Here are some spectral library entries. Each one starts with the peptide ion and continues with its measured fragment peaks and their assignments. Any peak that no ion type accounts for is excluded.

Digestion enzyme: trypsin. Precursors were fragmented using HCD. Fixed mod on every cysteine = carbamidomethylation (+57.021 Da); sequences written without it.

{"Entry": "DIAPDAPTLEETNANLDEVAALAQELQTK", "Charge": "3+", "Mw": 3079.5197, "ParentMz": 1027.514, "peaks": [[229.118,100.0,"b2"],[284.123,75.6,"internal APD"],[817.438,51.7,"y7"],[213.086,46.9,"internal PD"],[1072.595,41.0,"y10"],[248.160,36.8,"y2"],[300.154,32.2,"b3"],[359.192,30.5,"y3-NH3"],[1001.561,30.2,"y9"],[489.303,28.9,"y4"],[358.208,26.8,"y3-H2O"],[245.076,25.2,"internal DE"],[930.526,24.9,"y8"],[376.218,24.4,"y3"],[583.271,23.4,"b6"],[230.113,22.6,"internal QT"],[618.347,22.4,"y5"],[329.145,22.1,"internal AQE"],[442.231,20.3,"internal LAQE"],[746.405,20.1,"y6"],[570.274,19.4,"internal PTLEE"],[371.192,18.5,"internal QEL"],[441.236,17.2,"internal PTLE"],[258.108,16.8,"internal QE"],[729.380,16.2,"y6-NH3"],[482.222,15.8,"internal PDAPT"],[242.149,14.9,"internal LQ"],[228.134,14.9,"internal NL"],[299.171,14.7,"internal ANL"],[355.158,13.6,"internal APDA"],[595.308,13.0,"internal PDAPTL"],[212.103,12.8,"internal QT-H2O"],[1415.737,11.9,"y13"],[1171.667,11.3,"y11"],[215.138,10.7,"internal TL"],[353.182,10.5,"internal QEL-H2O"],[358.161,9.5,"internal LDE"],[256.164,9.1,"internal AAL"],[344.144,8.8,"internal DEV"],[313.187,8.5,"internal LAQ"],[282.144,8.3,"b3-H2O"],[728.395,8.1,"y6-H2O"],[243.134,7.4,"internal LE"],[230.150,7.3,"y2-H2O"],[216.097,7.0,"internal TN"],[415.184,6.9,"internal DEVA"]]}
ID confidence: 0.99

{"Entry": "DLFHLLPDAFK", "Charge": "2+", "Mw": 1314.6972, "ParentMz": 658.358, "peaks": [[120.081,100.0,"immonium F"],[110.072,74.9,"immonium H"],[129.102,37.0,"y1-H2O"],[201.123,29.0,"a2"],[147.113,28.6,"y1"],[130.086,22.6,"y1-NH3"],[577.297,18.4,"y5"],[284.124,14.4,"internal PDA"],[513.245,14.1,"b4"],[626.329,12.8,"b5"],[485.250,12.5,"a4"],[285.134,10.9,"internal FH"],[229.118,10.9,"b2"],[294.181,10.8,"y2"],[213.087,10.6,"internal PD"],[251.150,10.3,"internal HL"],[365.217,9.8,"y3"],[223.155,7.5,"internal HL-CO"],[398.216,7.4,"internal LFH"],[690.382,6.8,"y6"],[739.416,6.5,"b6"],[598.337,5.0,"a5"],[364.233,4.8,"internal HLL"],[257.139,4.5,"internal FH-CO"],[803.467,4.5,"y7"],[431.190,3.7,"internal PDAF"],[470.764,3.5,"y8^2+"]]}
ID confidence: 0.99

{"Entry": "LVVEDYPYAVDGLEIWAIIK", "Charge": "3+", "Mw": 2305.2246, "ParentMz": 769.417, "peaks": [[185.164,100.0,"a2"],[213.159,68.8,"b2"],[159.091,62.7,"immonium W"],[332.160,45.3,"internal PYA"],[371.205,44.5,"internal IWA"],[260.196,42.8,"y2"],[630.394,42.2,"y5"],[344.145,36.9,"internal VED"],[500.247,35.6,"internal EIWA"],[444.315,30.9,"y4"],[719.358,23.4,"b6"],[286.137,22.2,"internal AVD"],[743.480,20.6,"y6"],[872.516,20.3,"y7"],[373.278,18.9,"y3"],[415.177,18.7,"internal DGLE"],[272.123,17.9,"internal VDG"],[429.213,17.3,"internal EIW"],[1158.661,14.6,"y10 isotope"],[431.227,11.9,"internal PYAV"],[1157.651,11.7,"y10"],[484.287,11.6,"internal IWAI"],[187.143,11.6,"y3^2+"],[546.255,11.4,"internal PYAVD"],[411.200,11.1,"internal EIW-H2O"]]}
ID confidence: 0.99

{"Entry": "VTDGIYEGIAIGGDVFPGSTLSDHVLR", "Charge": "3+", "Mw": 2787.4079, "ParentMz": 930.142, "peaks": [[1181.624,100.0,"y11"],[524.329,64.6,"y4"],[1328.690,25.7,"y12"],[201.123,23.2,"b2"],[591.318,21.2,"y11^2+"],[274.102,18.9,"internal TDG"],[1656.830,18.2,"y16"],[1084.573,17.8,"y10"],[726.392,15.9,"y6"],[197.128,15.4,"internal TL-H2O"],[373.171,14.9,"b4"],[230.077,14.9,"internal GGD"],[293.112,14.6,"internal YE"],[242.149,14.3,"internal GIA"],[350.134,14.2,"internal YEG"],[343.161,12.8,"internal IGGD"],[359.192,12.2,"internal GSTL"],[217.133,11.3,"internal FP-CO"],[1164.603,11.0,"y11-NH3"],[228.134,10.8,"internal IGG"],[286.139,10.8,"internal DGI"],[288.201,10.5,"y2"],[245.128,9.4,"internal FP"],[839.477,9.3,"y7"],[387.188,9.2,"internal TDGI"],[329.145,8.8,"internal GGDV"],[1027.549,8.8,"y9"],[940.525,8.8,"y8"],[298.139,7.9,"b3-H2O"],[217.081,7.8,"internal TD"],[300.156,7.8,"internal EGI"],[215.138,7.6,"internal TL"],[1163.611,7.4,"y11-H2O"],[265.116,7.2,"internal YE-CO"],[1427.753,6.9,"y13"],[242.114,6.8,"internal PGS"]]}
ID confidence: 0.99

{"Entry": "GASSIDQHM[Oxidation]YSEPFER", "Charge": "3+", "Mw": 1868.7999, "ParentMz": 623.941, "peaks": [[175.119,100.0,"y1"],[548.283,85.1,"y4"],[129.066,69.1,"b2"],[136.076,53.8,"immonium Y"],[1010.454,49.2,"y8-CH4SO"],[927.420,47.3,"y7"],[764.362,27.6,"y6"],[158.092,27.1,"y1-NH3"],[216.097,19.2,"b3"],[198.087,18.7,"b3-H2O"],[531.257,18.6,"y4-NH3"],[226.118,18.2,"y3^2+"],[381.149,14.6,"internal DQH"],[1147.517,13.8,"y9-CH4SO"],[574.263,13.3,"y9-CH4SO^2+"],[606.261,12.4,"y9^2+"],[304.162,12.2,"y2"],[677.328,11.3,"y5"]]}
ID confidence: 0.99